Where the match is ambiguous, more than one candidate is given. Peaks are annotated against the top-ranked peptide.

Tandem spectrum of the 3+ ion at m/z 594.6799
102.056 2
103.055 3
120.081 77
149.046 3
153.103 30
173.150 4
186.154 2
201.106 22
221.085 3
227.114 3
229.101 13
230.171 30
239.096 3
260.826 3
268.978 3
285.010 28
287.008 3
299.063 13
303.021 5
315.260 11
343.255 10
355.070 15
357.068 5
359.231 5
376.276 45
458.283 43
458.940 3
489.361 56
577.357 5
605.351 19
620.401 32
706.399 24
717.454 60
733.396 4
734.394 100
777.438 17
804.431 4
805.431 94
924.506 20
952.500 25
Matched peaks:
  102.056 imm. E
  120.081 imm. F
  201.106 internal PM-CO
  229.101 internal PM
  230.171 cleaved tag
  315.260 a1
  343.255 b1
  359.231 y4(2+)
  376.276 y1
  458.283 b2
  489.361 y2
  577.357 a3
  605.351 b3
  620.401 y3
  706.399 a4
  717.454 y4
  734.394 b4
  777.438 a5
  805.431 b5
  924.506 a6
  952.500 b6
Likeliest peptide: [TMT6plex]-IDFEAFLPMLK[TMT6plex] (confident, 99%)
Mods: a TMT 6/10/11-plex tag on the N-terminus and a TMT 6/10/11-plex tag on K11
Molecular formula: C80[13C]8H138N14[15N]2O20S
Calculated mass: 1781.0203 Da
Bond coverage: 10 of 10
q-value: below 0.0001
From protein: Fast skeletal muscle myosin light polypeptide 3 (mylz3, Q9I8U7)
Protein positions: 66-76
Measured neutral mass: 1781.018 Da

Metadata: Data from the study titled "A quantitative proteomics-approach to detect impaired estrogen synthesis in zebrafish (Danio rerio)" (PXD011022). Organism of origin: Danio rerio. Conditions of this sample: material: testis; time: 21 days exposure. Digest: trypsin. The mass spectrometer was Q Exactive.